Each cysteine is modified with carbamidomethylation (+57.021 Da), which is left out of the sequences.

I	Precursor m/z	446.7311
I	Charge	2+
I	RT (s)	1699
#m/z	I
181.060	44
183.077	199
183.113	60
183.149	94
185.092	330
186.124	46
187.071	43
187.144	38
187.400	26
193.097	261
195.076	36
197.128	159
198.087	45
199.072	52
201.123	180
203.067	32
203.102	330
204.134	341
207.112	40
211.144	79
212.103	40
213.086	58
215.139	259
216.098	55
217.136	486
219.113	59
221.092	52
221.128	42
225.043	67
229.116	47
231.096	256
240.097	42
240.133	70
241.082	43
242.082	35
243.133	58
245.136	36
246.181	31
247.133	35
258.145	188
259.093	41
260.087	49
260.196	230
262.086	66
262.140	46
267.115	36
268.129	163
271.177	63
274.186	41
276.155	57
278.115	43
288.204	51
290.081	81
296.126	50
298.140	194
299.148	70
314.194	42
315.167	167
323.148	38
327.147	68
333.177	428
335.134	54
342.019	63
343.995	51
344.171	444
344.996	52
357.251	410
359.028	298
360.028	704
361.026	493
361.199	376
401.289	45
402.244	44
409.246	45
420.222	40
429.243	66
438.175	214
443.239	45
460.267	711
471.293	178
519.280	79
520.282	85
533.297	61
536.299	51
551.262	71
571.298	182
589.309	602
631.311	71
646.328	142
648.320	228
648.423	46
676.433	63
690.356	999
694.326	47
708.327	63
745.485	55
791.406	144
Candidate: TTTEVWR (prob. 99%)
Monoisotopic mass: 891.4450 Da | Precursor mass error: +2.9 ppm | Backbone bonds with an ion: 5 of 6 | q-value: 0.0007 | Protein match: Uncharacterized protein (LMXM_32_0140, E9B3J2) | Residues: 210-216
Fragment assignments:
690.356 y5
460.267 y3
589.309 y4
344.171 y2-NH3
361.199 y2
185.092 b2-H2O
203.102 b2
571.298 y4-H2O
791.406 y6
276.155 a3
443.239 y3-NH3

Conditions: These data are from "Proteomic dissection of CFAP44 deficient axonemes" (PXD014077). Source species: Leishmania mexicana MHOM/GT/2001/U1103. Sample conditions: strain: MHOM/GT/2001/U1103 Cas9 T7; material: flagellar skeletons (axonemes) of promastigotes; genotype: parental (Cas9 T7); extract: detergent- and salt-insoluble flagellar skeleton fraction. Proteolytic enzyme: trypsin. MS2 spectra: HCD, acquired on Q Exactive.